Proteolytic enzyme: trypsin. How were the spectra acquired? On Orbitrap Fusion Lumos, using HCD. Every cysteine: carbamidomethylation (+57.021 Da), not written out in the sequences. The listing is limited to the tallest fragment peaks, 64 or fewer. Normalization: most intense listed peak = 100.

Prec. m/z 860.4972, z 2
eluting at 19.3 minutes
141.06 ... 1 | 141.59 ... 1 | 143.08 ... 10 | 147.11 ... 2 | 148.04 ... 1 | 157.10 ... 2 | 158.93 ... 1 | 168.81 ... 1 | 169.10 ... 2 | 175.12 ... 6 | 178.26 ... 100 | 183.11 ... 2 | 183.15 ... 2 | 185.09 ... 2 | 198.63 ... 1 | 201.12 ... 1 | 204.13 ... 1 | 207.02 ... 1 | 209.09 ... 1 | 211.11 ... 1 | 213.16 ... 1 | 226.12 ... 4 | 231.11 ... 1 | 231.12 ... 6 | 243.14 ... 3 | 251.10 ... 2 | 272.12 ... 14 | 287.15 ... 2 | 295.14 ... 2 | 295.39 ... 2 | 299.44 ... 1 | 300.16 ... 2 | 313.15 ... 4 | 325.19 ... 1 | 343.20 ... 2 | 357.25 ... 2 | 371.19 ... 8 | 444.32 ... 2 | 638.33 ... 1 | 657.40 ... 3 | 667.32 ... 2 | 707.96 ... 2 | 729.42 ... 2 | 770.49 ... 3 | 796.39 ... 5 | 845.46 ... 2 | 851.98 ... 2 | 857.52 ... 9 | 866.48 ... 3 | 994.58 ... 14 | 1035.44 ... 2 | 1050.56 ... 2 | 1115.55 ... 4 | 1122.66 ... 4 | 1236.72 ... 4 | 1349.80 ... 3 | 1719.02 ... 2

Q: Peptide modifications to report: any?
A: The answer is no.

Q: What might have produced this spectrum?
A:
* AAEVLNKHSLSGRPLK - almost certain

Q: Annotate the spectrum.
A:
b(3): 272.12
y(9): 994.58
b(2): 143.08
y(8): 857.52
b(4): 371.19
y(11): 1236.72
y(10): 1122.66
y(6): 657.40
y(7): 770.49
y(12): 1349.80
a(4): 343.20
y(3): 357.25
int. AEV: 300.16
y(1): 147.11
b(8)-H2O: 845.46
precursor-NH3 2+: 851.98

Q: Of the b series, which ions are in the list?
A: b2, b3 and b4.

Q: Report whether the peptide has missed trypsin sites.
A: Yes, 1; the enzyme did not cut after K7.